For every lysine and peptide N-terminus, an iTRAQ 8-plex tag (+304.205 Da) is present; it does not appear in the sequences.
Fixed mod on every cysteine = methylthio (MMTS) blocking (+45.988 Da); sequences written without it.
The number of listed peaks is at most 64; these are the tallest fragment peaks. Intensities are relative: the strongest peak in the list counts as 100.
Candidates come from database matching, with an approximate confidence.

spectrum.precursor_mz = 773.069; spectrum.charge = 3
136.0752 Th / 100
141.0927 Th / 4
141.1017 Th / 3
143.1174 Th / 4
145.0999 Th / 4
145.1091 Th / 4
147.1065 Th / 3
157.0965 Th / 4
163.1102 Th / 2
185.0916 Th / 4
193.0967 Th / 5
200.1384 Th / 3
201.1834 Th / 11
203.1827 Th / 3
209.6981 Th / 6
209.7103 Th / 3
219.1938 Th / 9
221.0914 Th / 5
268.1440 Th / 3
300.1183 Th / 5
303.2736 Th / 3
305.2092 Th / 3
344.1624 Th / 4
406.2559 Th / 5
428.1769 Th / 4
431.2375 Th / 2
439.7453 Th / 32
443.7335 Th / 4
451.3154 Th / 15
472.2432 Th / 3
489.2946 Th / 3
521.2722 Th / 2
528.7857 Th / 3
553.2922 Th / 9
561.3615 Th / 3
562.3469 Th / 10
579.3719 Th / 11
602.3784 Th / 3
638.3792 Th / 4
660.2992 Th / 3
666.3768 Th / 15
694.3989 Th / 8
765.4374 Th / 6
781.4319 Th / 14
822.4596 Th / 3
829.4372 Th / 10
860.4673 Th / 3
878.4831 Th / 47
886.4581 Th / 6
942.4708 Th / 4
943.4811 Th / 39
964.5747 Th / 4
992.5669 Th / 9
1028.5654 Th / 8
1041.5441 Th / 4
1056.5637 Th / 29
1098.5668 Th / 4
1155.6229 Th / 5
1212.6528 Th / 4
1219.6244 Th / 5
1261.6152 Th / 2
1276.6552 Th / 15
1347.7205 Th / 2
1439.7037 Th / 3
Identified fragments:
451.3154,y_1
579.3719,y_2
694.3989,y_3
781.4319,y_4
878.4831,y_5
439.7453,y_5(2+)
1041.5441,y_6
521.2722,y_6(2+)
1098.5668,y_7
406.2559,b_1
553.2922,b_2
666.3768,b_3
829.4372,b_4
886.4581,b_5
943.4811,b_6
1056.5637,b_7
1219.6244,b_8
1276.6552,b_9
1439.7037,b_10
561.3615,y_2-H2O
562.3469,y_2-NH3
860.4673,y_5-H2O
489.2946,b_2-CH4SO
602.3784,b_3-CH4SO
765.4374,b_4-CH4SO
822.4596,b_5-CH4SO
992.5669,b_7-CH4SO
1155.6229,b_8-CH4SO
1212.6528,b_9-CH4SO
638.3792,a_3
1028.5654,a_7
157.0965,int(PS-CO)
185.0916,int(PS)
193.0967,int(YG-CO)
221.0914,int(YG)
300.1183,int(PSD)
428.1769,int(PSDQ)
136.0752,Y immonium
305.2092,intact tag
Candidate sequences:
1) TM(+15.99)LYGGIYGYPSDQK (0.99)
PTMs: oxidation on M2; Monoisotopic mass: 2316.1921 Da; Share of listed intensity explained: 83%; Backbone bonds with an ion: 14 of 14; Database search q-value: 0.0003; Measured neutral mass: 2316.185 Da; Order not shown by the fragments: none

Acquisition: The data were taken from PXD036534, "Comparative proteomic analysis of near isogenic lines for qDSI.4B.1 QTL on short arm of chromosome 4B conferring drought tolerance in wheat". The sample material stems from Triticum aestivum. Near-isogenic wheat lines differing at the drought tolerance QTL qDSI.4B.1 on chromosome 4BS (tolerant versus susceptible isolines) were grown under well-watered or drought stress conditions, and flag leaves were sampled 7 days after anthesis. Leaf proteomes were compared by iTRAQ 8-plex labelling to find proteins behind the tolerance, with three biological replicates. Recorded for this sample: strain: near-isogenic line pair qDSI.4B.1-8; material: flag leaf; time: 7 days after anthesis; fraction: 8. The peptides come from proteins digested with trypsin. Mass spectrometer used: Q Exactive HF.